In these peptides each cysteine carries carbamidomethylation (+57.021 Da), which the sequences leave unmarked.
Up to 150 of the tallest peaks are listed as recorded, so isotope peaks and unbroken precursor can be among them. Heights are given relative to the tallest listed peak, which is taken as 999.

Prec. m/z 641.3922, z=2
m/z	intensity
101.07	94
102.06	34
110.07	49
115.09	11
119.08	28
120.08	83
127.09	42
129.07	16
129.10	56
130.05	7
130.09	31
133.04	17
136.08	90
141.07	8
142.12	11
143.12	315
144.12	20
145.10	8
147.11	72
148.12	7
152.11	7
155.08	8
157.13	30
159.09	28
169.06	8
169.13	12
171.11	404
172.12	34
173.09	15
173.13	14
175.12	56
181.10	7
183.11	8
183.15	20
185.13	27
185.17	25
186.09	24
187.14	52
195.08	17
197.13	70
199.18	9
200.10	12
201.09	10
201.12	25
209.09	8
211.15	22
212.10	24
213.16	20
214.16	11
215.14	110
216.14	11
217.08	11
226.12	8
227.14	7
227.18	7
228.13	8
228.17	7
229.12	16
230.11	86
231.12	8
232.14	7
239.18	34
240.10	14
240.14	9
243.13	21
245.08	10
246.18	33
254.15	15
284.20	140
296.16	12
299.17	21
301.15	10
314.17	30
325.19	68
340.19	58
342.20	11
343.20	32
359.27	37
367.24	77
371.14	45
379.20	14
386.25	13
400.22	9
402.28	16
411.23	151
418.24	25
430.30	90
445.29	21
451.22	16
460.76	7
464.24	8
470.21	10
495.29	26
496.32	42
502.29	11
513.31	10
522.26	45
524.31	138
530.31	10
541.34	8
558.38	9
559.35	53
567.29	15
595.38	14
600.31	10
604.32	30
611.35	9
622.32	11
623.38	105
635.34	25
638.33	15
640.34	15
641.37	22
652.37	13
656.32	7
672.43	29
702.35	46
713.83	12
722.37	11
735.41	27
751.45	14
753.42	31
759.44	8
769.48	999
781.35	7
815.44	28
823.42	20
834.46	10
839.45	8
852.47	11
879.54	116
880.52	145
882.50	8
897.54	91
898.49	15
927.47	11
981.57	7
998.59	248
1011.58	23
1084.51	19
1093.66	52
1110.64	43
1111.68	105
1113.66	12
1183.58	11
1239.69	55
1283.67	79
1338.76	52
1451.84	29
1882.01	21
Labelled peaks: 147.11 y1, 246.18 y2, 359.27 y3, 430.30 y4, 559.35 y5, 672.43 y6, 769.48 y7, 897.54 y8, 998.59 y9, 1111.68 y10, 171.11 b2, 284.20 b3, 513.31 b5, 129.10 y1-H2O, 130.09 y1-NH3, 228.17 y2-H2O, 879.54 y8-H2O, 880.52 y8-NH3, 981.57 y9-NH3, 1093.66 y10-H2O, 367.24 b4-H2O, 495.29 b5-H2O, 143.12 a2, 157.13 int(AL-CO), 173.09 int(EA-CO), 183.15 int(PL-CO), 185.13 int(AL), 185.17 int(VL-CO), 187.14 int(LT-CO), 197.13 int(LT-H2O), 201.09 int(EA), 211.15 int(PL), 212.10 int(TQ-H2O), 213.16 int(VL), 215.14 int(LT), 226.12 int(QP), 230.11 int(TQ), 243.13 int(LE), 296.16 int(LEA-H2O), 314.17 int(LEA), 325.19 int(LTQ-H2O), 340.19 int(PLE), 343.20 int(LTQ), 411.23 int(PLEA), 524.31 int(PLEAL), 623.38 int(PLEALV), 101.07 imm. Q, 102.06 imm. E, 144.12 a2 M+1, 148.12 y1 M+1, 172.12 b2 M+1, 216.14 int(LT) M+1, 231.12 int(TQ) M+1
Candidates, best first:
* AVLTQPLEALVK (0.99)
Elemental formula: C59H104N14O17
Intensity explained: 70%
Neutral mass: 1280.770 Da
Order not shown by the fragments: A1-V2

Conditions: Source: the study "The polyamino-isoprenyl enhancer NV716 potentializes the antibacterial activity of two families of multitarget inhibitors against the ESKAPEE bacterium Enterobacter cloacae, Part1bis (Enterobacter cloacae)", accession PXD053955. Source species: Enterobacter cloacae. Sample conditions: strain: ATCC 23355; material: cell lysate; extract: streptavidin enrichment of click-labelled proteins. The protease used was trypsin. The mass spectrometer used for acquisition was Q Exactive Plus. Where isotope peaks gave a fragment's charge, it was converted to its singly charged m/z.